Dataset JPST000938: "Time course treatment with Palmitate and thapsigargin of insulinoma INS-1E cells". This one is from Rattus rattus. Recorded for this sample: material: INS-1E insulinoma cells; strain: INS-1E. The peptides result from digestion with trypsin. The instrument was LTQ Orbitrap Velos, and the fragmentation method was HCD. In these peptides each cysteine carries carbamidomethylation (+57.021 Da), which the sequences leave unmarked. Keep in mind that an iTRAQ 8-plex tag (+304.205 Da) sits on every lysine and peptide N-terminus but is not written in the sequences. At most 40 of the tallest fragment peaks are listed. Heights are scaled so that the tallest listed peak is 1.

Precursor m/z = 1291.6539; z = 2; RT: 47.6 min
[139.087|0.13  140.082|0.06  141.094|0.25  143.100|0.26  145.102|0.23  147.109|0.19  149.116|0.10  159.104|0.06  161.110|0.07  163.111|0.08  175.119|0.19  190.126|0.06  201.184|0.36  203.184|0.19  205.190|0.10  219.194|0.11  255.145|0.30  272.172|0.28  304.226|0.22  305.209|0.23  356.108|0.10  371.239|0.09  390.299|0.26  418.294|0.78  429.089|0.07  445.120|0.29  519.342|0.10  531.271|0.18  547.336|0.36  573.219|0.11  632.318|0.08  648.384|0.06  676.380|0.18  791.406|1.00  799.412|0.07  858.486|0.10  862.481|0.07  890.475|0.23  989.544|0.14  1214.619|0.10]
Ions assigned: 175.119: y1 +R, 272.172: y2 +P, 371.239: y3 +V, 531.271: y4 +C, 632.318: y5 +T, 858.486: y7 +LL, 418.294: b1 +I, 547.336: b2 +E, 676.380: b3 +E, 791.406: b4 +D, 890.475: b5 +V, 989.544: b6 +V, 255.145: y2-NH3, 1214.619: y11-CH4SO, 390.299: a1, 519.342: a2, 648.384: a3, 862.481: a5, 305.209: intact tag
First choice: IEEDVVVTDSGM(ox)ELLTCVPR - 0.99
Modified residues: oxidation on M12 | Chemical formula: C102[13C]7H184N27[15N]O39S2 | Calculated mass: 2581.2922 Da | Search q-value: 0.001 | Source protein: Xaa-Pro dipeptidase (Pepd, Q5I0D7) | Position in protein: 451-470 | Measured neutral mass: 2581.293 Da | Residues whose order the peaks leave open: V7-E13